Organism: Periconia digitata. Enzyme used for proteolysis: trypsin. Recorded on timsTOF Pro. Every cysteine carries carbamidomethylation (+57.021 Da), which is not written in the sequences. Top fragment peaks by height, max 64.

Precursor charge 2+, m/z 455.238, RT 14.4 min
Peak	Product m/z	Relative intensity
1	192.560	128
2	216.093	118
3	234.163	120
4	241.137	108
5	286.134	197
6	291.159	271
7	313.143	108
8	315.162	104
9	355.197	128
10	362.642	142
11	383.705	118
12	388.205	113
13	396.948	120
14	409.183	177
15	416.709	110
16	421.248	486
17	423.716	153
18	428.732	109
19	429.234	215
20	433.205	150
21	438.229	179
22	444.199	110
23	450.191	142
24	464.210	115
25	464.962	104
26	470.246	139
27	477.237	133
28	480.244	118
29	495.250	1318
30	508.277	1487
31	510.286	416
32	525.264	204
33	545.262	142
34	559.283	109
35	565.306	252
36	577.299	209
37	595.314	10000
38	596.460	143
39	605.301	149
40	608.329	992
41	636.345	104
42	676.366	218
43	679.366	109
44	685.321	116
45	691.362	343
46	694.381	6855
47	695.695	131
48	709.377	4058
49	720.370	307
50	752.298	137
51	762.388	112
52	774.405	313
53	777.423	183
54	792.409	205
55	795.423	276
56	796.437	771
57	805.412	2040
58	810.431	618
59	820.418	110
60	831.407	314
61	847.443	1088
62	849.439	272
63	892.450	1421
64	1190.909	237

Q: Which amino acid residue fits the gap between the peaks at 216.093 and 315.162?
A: Subtraction gives 99.069, which matches the residue mass of valine (V) (99.068).

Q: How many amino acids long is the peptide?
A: A total of 8 residues.

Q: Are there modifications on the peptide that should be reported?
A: Nope.

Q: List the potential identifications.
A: NTVSSFVR - probable, 95%

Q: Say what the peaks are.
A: y3 421.248, y4 508.277, y5 595.314, y6 694.381, y7 795.423, b2 216.093, b3 315.162, y5-H2O 577.299, y6-H2O 676.366, y7-H2O 777.423

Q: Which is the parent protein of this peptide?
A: Heat shock protein Hsp88 (PDIGIT_LOCUS334, A0A9W4U1M1), residues 62 to 69.